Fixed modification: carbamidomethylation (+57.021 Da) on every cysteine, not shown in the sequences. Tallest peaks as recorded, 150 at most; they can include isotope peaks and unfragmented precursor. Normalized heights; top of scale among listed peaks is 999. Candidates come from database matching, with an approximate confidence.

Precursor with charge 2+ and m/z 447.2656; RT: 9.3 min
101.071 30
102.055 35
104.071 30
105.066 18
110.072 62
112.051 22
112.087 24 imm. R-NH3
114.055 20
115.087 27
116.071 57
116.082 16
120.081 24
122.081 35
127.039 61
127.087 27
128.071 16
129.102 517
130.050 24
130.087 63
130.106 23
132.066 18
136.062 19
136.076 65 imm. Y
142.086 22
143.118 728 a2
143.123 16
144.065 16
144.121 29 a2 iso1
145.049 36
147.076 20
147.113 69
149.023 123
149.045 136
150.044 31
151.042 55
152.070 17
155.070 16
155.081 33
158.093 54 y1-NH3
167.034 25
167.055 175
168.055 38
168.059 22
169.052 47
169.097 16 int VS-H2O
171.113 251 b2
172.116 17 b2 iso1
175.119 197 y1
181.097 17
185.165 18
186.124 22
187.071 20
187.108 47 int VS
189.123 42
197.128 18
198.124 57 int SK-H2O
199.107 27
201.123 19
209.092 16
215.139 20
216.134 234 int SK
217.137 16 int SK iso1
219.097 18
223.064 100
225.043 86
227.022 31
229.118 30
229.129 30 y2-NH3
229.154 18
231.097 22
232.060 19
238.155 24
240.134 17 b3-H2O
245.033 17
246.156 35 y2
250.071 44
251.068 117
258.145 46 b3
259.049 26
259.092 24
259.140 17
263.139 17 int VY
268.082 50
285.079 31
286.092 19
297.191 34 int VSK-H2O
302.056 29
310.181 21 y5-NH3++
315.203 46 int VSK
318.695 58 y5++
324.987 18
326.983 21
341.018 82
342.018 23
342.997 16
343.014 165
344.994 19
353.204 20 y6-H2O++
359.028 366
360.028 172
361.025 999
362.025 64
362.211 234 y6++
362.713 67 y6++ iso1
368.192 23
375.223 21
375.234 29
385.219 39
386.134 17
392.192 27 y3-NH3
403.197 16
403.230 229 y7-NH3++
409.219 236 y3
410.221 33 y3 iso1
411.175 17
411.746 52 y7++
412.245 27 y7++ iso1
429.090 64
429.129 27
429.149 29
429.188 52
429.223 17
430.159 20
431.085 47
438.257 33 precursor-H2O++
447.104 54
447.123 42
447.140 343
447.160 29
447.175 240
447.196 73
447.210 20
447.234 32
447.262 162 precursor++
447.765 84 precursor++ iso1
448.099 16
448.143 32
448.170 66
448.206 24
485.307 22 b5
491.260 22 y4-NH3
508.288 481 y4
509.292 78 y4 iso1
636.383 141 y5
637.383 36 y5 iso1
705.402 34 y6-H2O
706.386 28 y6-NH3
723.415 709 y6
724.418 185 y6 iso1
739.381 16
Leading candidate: AVSKVYAR [0.99]
Modifications: none; Calculated monoisotopic mass: 892.5131 Da; Precursor error: +4.0 ppm; Matched intensity: 44%; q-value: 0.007; Neutral mass: 892.517 Da

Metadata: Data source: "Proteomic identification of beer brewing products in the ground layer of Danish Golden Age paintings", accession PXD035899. Sample conditions: material: painting ground layer (canvas). Enzyme used for proteolysis: trypsin. Fragmentation by HCD; spectra measured on Q Exactive HF.